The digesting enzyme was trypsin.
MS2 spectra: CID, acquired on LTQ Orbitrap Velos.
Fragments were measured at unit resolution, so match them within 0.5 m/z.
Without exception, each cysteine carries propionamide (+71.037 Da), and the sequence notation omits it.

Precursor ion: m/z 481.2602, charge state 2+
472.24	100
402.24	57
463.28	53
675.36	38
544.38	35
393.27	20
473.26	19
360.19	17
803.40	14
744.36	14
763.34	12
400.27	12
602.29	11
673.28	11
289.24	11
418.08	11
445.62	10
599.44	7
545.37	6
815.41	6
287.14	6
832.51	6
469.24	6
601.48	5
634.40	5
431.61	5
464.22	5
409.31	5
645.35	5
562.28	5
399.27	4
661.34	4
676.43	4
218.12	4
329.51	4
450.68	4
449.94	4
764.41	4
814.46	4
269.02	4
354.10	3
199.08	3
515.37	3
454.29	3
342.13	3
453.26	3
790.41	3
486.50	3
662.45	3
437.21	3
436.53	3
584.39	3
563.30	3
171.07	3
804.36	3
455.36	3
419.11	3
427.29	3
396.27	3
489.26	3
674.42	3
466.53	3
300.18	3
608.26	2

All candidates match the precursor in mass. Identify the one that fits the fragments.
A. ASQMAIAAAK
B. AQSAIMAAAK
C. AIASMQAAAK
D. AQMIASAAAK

Answer: A
The b and y ions that match come to 16 for A, 10 for B, 9 for C and 9 for D.

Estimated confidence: 99%
Peak annotations:
218.12,y2+
289.24,y3+
360.19,y4+
473.26,y5+
544.38,y6+
675.36,y7+
803.40,y8+
402.24,y8++
445.62,y9++
287.14,b3+
418.08,b4+
489.26,b5+
602.29,b6+
673.28,b7+
744.36,b8+
815.41,b9+
269.02,b3-H2O+
400.27,b4-H2O+
645.35,a7+
472.24,parent-H2O++
419.11,b4+ M+1
545.37,y6+ M+1
674.42,b7+ M+1
676.43,y7+ M+1
804.36,y8+ M+1